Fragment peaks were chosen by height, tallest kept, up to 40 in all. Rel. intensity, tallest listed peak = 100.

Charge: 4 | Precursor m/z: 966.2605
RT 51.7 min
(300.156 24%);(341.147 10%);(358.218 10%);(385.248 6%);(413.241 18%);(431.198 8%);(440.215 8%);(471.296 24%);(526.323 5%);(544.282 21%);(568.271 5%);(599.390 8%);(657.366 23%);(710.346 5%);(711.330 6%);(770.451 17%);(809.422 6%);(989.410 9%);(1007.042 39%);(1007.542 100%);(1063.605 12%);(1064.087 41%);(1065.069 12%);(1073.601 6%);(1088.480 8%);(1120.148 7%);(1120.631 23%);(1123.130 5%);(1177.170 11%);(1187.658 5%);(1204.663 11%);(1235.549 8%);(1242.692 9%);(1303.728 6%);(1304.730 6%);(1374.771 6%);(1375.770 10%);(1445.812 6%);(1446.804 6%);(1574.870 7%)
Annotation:
ion	m/z
y19-18^2	1064.09
y12	1375.77
Best match: DFDMNGNKVGIGQLEVVDLSILEPVKAGLYEEITR
ID confidence: 45%
Next best: another sequence or form [55%]
Probable co-eluting peptide: ADLIMILLPDQVQAAVYEAEIKPNLK/3 at m/z 965.88, with b3 300.16, b4 413.24, y4 471.30, b5 544.28, y5 599.39, b6 657.37, b7 770.45, y10 1204.66, y11 1303.73, y12 1374.77

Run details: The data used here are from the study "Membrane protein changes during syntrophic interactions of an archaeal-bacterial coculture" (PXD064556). Species in the dataset: Nitratidesulfovibrio vulgaris str. Hildenborough and Methanococcus maripaludis S2. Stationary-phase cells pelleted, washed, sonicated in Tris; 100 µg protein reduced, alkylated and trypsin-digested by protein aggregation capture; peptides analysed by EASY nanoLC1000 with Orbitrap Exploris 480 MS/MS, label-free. Experimental condition: material: whole cells; medium: CCMA medium, anaerobic, 37 °C; time: stationary phase. Cleavage enzyme: trypsin. Fragment spectra were generated by HCD and measured on Orbitrap Exploris 480.